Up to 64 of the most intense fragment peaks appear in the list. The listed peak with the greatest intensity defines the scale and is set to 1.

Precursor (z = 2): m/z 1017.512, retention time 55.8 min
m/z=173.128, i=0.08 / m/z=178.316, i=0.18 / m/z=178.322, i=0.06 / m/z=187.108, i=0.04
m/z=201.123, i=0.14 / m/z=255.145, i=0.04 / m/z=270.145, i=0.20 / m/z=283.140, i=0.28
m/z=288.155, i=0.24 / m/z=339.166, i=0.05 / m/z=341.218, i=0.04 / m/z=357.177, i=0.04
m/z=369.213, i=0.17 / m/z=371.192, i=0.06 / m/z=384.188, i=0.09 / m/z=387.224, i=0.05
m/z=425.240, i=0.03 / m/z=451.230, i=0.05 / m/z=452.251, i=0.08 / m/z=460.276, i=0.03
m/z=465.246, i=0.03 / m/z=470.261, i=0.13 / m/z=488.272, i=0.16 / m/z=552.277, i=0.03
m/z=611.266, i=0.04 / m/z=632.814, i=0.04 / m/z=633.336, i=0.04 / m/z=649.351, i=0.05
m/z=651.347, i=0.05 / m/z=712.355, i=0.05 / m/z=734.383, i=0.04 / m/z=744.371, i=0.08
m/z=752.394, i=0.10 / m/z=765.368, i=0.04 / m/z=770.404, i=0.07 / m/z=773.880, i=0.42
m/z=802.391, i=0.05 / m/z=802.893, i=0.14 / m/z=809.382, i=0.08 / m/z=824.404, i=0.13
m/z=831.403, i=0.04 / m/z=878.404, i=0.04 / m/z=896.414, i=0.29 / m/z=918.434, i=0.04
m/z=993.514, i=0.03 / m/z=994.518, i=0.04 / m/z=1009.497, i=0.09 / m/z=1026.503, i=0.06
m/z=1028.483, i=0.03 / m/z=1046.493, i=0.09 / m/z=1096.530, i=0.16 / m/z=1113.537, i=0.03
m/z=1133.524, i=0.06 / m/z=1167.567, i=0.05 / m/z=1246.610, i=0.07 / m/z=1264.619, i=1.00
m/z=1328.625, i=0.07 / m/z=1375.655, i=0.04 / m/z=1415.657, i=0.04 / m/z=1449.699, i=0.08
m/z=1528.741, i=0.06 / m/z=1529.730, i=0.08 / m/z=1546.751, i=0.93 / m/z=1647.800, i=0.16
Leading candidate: SLSVTPGQPASISC(cam)KSSQSL [99%]
Molecular formula: C84H144N24O32S; Share of listed intensity explained: 77%; Observed mass: 2033.009 Da
Fragment assignments: a2 = 173.128 | int. SV = 187.108 | b2 = 201.123 | b3-H2O = 270.145 | int. PGQ = 283.140 | b3 = 288.155 | b4-H2O = 369.213 | int. TPGQ = 384.188 | b4 = 387.224 | int. PGQPA = 451.230 | a5 = 460.276 | b5-H2O = 470.261 | b5 = 488.272 | y12 2+ = 632.814 | y6 = 649.351 | b8-H2O = 752.394 | y15-NH3 2+ = 765.368 | b8 = 770.404 | y15 2+ = 773.880 | y7 = 809.382 | y16 2+ = 824.404 | y8-H2O = 878.404 | y8 = 896.414 | y9 = 1009.497 | y10 = 1096.530 | y11 = 1167.567 | y12-H2O = 1246.610 | y12 = 1264.619 | y13-NH3 = 1375.655 | y14 = 1449.699 | y15-H2O = 1528.741 | y15-NH3 = 1529.730 | y15 = 1546.751 | y16 = 1647.800

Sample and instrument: The sample was taken from Homo sapiens. The proteins had been digested by chymotrypsin. MS2 fragmentation method: HCD.